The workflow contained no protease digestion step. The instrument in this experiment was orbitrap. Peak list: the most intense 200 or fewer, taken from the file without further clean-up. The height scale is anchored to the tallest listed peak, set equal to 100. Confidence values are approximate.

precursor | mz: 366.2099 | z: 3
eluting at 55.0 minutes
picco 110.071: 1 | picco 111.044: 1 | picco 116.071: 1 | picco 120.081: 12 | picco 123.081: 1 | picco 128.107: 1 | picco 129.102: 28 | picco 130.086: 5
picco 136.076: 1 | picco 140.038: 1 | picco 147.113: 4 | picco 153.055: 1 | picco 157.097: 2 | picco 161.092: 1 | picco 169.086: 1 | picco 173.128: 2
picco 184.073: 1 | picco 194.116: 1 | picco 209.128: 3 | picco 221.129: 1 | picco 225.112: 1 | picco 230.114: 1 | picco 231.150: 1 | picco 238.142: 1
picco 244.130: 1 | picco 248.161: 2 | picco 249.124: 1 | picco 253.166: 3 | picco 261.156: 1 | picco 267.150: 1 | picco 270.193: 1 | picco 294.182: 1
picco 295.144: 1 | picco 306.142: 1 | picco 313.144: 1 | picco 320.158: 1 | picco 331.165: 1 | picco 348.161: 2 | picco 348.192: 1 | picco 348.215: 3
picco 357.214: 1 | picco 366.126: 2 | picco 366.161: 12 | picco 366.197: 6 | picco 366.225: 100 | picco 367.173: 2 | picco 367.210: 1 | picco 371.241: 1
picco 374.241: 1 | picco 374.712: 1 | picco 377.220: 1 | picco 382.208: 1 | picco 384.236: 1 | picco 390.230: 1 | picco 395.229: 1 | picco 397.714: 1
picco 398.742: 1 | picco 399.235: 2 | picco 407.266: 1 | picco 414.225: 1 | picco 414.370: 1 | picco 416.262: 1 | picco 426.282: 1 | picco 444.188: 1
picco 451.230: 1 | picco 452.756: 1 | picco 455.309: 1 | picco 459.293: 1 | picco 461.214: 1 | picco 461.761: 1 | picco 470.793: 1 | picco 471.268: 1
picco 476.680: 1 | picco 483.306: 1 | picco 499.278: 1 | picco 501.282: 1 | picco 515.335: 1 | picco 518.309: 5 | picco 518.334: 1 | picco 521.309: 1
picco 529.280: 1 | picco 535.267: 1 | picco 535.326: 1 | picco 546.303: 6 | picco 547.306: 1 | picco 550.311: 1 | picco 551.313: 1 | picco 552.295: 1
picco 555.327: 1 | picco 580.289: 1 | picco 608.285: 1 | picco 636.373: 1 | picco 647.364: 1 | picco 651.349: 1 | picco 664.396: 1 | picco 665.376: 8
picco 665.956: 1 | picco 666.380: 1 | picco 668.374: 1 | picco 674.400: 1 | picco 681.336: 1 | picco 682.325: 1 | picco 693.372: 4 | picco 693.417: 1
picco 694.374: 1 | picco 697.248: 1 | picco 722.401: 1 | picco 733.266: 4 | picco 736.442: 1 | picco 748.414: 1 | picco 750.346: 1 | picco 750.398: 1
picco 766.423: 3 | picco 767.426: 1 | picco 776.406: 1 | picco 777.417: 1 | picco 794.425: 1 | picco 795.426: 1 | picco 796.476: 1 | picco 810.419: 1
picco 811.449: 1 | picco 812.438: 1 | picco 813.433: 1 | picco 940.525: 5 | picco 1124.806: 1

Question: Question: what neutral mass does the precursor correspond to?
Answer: Taking the proton mass 1.00728 off the m/z and then multiplying by 3 gives 1095.608 Da.

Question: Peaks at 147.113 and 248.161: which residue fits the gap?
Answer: Observed difference: 101.048. Matching residue: threonine (T). Residue mass: 101.048.

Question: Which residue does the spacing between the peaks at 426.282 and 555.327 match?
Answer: The residue mass of glutamate (E) is 129.043, which matches the gap of 129.045.

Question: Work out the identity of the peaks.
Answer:
- 147.113: y1 +K
- 248.161: y2 +T
- 395.229: y3 +F
- 414.225: y6++ +REF
- 940.525: y7 +L
- 157.097: b2 +GV
- 426.282: b4 +LR
- 555.327: b5 +E
- 130.086: y1-NH3
- 116.071: y2-NH3++
- 377.220: y3-H2O
- 810.419: y6-NH3
- 461.761: y7-H2O++
- 129.102: a2
- 221.129: int FT-CO
- 249.124: int FT
- 267.150: int FF-CO
- 270.193: int LR
- 295.144: int FF
- 399.235: int LRE
- 546.303: int LREF
- 580.289: int REFF
- 120.081: immonium F
- 547.306: int LREF iso1

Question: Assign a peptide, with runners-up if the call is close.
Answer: GVLREFFTK
Confidence in the match: 0.95
Could also be: -

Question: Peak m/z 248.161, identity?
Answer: m/z: 248.161 | Ion: y2 | Description: the last 2 residues (TK), charge 1+

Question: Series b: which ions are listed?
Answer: b2, b4 and b5.

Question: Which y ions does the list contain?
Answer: y1, y2, y3, y6 and y7.